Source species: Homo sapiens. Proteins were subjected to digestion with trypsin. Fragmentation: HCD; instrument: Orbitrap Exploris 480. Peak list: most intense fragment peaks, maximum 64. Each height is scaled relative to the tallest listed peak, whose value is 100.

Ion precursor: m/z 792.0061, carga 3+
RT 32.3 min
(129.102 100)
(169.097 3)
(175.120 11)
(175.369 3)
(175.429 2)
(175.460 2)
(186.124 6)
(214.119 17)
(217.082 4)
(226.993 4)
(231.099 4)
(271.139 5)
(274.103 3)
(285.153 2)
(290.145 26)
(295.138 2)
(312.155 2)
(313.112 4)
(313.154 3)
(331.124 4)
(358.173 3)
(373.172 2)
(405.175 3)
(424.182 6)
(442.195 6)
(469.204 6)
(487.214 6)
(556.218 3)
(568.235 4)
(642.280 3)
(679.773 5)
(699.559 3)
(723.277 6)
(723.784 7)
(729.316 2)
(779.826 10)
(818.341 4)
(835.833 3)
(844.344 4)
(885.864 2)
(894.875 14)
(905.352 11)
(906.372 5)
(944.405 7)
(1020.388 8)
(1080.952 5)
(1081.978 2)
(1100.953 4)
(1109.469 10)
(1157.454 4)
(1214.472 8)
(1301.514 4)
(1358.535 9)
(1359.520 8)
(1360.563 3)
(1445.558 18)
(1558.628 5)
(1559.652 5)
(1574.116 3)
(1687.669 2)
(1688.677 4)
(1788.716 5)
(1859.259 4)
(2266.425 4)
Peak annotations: 175.120 y1 +R, 290.145 y2 +D, 405.175 y3 +D, 568.235 y4 +Y, 818.341 y6 +SY, 905.352 y7 +S, 1020.388 y8 +D, 1157.454 y9 +H, 1214.472 y10 +G, 1301.514 y11 +S, 1358.535 y12 +G, 679.773 y12 2+, 1445.558 y13 +S, 723.277 y13 2+, 1558.628 y14 +L, 779.826 y14 2+, 1687.669 y15 +E, 844.344 y15 2+, 1788.716 y16 +T, 894.875 y16 2+, 944.405 y17 2+ +V, 1080.952 y20 2+ +GSE, 1109.469 y21 2+ +G, 214.119 b2 +(+57.02)-VG, 271.139 b3 +G, 358.173 b4 +S, 487.214 b5 +E, 835.833 y15-NH3 2+, 885.864 y16-H2O 2+, 1100.953 y21-NH3 2+, 469.204 b5-H2O, 129.102 a1, 186.124 a2, 217.082 int. SE, 231.099 int. TE, 274.103 int. GSE, 331.124 int. GGSE, 373.172 int. GSEV, 723.784 y13 2+ iso1, 1688.677 y15 iso1
Top candidate: (+57.02)-VGGSEVTELSGSGHDSSYYDDR - 80%
Precursor neutral mass: 2372.996 Da